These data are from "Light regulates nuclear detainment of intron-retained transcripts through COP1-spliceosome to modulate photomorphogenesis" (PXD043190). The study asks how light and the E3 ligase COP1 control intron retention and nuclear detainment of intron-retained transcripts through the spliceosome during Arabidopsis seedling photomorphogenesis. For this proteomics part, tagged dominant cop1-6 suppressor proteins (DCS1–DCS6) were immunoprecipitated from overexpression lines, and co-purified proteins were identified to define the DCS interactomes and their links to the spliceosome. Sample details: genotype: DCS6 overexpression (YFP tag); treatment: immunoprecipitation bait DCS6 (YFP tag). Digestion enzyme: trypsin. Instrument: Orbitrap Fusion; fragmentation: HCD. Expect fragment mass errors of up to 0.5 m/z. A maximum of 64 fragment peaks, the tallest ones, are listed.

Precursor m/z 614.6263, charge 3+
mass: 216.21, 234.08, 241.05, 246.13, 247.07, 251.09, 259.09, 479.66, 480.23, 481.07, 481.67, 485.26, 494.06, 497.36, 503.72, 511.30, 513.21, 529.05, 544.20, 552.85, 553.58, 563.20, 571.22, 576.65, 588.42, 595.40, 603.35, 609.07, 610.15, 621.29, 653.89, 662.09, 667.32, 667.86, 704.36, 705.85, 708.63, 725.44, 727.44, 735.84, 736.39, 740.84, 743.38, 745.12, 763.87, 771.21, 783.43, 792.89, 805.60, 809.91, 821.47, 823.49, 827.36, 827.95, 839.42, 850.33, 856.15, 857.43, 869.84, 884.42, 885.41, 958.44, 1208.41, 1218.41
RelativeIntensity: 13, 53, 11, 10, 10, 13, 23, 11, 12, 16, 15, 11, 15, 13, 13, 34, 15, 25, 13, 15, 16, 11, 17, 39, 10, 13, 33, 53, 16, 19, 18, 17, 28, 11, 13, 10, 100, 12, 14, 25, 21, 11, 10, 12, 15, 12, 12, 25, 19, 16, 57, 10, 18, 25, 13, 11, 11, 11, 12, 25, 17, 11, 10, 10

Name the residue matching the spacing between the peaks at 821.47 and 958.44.
With a residue mass of 137.06, histidine (H) matches the gap of 136.97.

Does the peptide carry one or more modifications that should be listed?
No, none.

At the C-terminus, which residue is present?
K (lysine).

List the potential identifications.
NGSLHDFLHLSEEESK
Probability: 0.99

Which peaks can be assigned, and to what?
m/z 234.08: y2
m/z 241.05: b3-H2O
m/z 259.09: b3
m/z 479.66: y8 2+
m/z 511.30: b9 2+
m/z 576.65: y15 3+
m/z 621.29: y5
m/z 735.84: y12 2+
m/z 740.84: b13 2+
m/z 743.38: a7
m/z 821.47: y7
m/z 839.42: b15-H2O 2+
m/z 884.42: b8
m/z 885.41: b8 isotope
m/z 958.44: y8

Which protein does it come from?
Protein STRUBBELIG-RECEPTOR FAMILY 6 (SRF6, Q9C8M9), residues 496 to 511; it is shared, with other genes numbering 4.